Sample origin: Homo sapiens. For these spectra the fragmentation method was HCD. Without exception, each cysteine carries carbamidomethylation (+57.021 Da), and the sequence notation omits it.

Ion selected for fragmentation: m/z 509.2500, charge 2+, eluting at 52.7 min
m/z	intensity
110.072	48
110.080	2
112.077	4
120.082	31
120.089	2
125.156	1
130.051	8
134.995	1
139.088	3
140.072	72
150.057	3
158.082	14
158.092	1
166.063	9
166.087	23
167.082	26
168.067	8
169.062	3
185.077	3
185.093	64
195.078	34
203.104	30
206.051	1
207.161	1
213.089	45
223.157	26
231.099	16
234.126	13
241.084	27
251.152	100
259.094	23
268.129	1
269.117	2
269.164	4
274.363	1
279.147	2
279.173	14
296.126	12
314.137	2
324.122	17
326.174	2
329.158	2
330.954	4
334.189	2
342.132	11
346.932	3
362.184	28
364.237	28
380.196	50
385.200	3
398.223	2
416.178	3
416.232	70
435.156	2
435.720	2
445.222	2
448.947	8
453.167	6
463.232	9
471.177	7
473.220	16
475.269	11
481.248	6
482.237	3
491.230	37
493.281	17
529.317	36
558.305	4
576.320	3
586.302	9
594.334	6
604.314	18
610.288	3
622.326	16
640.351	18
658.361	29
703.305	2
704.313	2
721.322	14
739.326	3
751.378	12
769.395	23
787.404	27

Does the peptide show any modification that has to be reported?
None to report.

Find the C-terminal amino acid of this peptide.
Phenylalanine, i.e. F.

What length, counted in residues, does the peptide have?
Residues: 8.

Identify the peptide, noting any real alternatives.
* ETEEIHLF (prob. 0.99)

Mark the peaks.
Imm-H (110.07); Imm-F (120.08); y1 (166.09); a2 (203.10); b2-18 (213.09); b2 (231.10); y2 (279.17); b3-18 (342.13); internal EIH-18 (362.18); internal IHL (364.24); internal EIH (380.20); y6-18(2+) (385.20); y3-18 (398.22); y3 (416.23); b4-18 (471.18); internal EIHL (493.28); y4 (529.32); y5-18 (640.35); y5 (658.36); b6-18 (721.32); b6 (739.33); y6-18 (769.40); y6 (787.40)

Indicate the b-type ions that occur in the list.
b2 and b6.

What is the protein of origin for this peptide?
Rho guanine nucleotide exchange factor 9 (ARHGEF9, O43307), residues 398 to 405.

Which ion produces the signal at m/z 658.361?
m/z 658.361 is assigned as y5, that is, the last 5 residues (EIHLF), charge 1+.

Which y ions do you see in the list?
y1, y2, y3, y4, y5 and y6.